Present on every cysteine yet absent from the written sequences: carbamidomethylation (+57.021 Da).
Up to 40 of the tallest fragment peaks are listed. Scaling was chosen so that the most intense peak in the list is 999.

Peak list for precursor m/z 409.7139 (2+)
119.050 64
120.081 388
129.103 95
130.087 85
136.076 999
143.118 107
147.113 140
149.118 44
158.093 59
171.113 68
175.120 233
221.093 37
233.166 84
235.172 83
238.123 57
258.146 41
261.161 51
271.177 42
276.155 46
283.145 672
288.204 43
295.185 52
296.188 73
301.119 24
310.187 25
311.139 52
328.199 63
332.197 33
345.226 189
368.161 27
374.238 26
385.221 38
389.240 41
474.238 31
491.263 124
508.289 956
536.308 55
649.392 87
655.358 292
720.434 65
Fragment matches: y(1) +R = 175.120, y(2) +L = 288.204, y(3) +G = 345.226, y(4) +Y = 508.289, y(5) +F = 655.358, b(2) +YF = 311.139, y(1)-NH3 = 158.093, y(2)-NH3 = 271.177, y(3)-NH3 = 328.199, y(4)-NH3 = 491.263, a(2) = 283.145, int. GL-CO = 143.118, int. GL = 171.113, int. YG = 221.093, int. FYG = 368.161, imm F = 120.081, imm Y = 136.076
Suggested sequence: YFYGLR
Reliability: 99%
Molecular formula: C41H55N9O9
Calculated monoisotopic mass: 817.4123 Da
Precursor error: +1.2 ppm
Bonds covered: 5 of 5

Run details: Sample from Homo sapiens. Fragmentation mode: HCD.